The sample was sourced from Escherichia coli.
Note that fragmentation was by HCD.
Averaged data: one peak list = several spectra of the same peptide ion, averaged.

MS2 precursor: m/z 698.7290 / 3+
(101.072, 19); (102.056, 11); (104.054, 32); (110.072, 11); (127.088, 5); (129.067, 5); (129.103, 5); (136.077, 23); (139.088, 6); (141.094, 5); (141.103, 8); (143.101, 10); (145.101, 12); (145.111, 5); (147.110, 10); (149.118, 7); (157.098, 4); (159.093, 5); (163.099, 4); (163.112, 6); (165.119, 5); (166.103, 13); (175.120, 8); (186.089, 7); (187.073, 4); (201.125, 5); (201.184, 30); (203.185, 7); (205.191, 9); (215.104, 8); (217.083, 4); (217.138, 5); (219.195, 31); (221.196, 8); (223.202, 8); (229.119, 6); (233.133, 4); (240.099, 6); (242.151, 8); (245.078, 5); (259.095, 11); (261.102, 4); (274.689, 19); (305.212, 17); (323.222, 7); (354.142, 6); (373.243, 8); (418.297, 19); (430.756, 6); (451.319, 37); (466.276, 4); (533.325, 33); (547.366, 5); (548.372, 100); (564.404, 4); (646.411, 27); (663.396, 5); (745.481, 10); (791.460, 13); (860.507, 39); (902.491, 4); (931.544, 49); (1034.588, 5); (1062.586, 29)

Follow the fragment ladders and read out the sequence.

With a charge of 3+, the precursor at m/z 698.7290 amounts to 2093.165 Da as a neutral molecule.

y ladder, read from the C-terminal end, beginning with water plus a proton (19.018):
y1 451.319: +432.301 = K(+304.21)
y2 548.372: +97.053 = P
y3 663.396: +115.024 = D
y(n) 791.460: +128.064 = a gap that may be Q, or A + G (this step gives no order)
From: last y ion; to: whole peptide (MH+); difference: 1302.71 = a stretch that the mass alone does not identify

b series, read from the N-terminus, beginning at a proton (1.007):
b1 418.297: +417.290 = L/I with the terminal +304.21
b2 533.325: +115.028 = D
b3 646.411: +113.086 = L/I
b4 745.481: +99.070 = V
b5 860.507: +115.026 = D
b6 931.544: +71.037 = A
b7 1062.586: +131.042 = M

From b 1062.586, y 791.460 and the neutral mass: 241.13 = a gap that may be L/I + Q (this step gives no order)

The steps fix [iTRAQ8plex]-LDLVDAM(241.13 Da)(128.064 Da)DPK[iTRAQ8plex], where a mass stands for residues that they leave open. L stands for leucine or isoleucine, which have the same mass.

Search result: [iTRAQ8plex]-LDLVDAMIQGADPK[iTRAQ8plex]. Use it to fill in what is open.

Gap 241.13 -> IQ (241.143)
Gap 128.064 -> GA (128.059)
Peptide mass: 2093.165 Da (calculated).

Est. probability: 99%
Fragment matches: [(101.072, "imm Q"), (104.054, "imm M"), (129.067, "GA internal"), (186.089, "QG internal"), (187.073, "DA internal"), (201.125, "DL-CO internal"), (215.104, "VD internal"), (229.119, "DL internal"), (242.151, "IQ internal"), (274.689, "y2 2+"), (305.212, "tag ion"), (418.297, "b1"), (451.319, "y1"), (533.325, "b2"), (548.372, "y2"), (646.411, "b3"), (663.396, "y3"), (745.481, "b4"), (791.460, "y5"), (860.507, "b5"), (902.491, "y6-NH3"), (931.544, "b6"), (1034.588, "a7"), (1062.586, "b7")]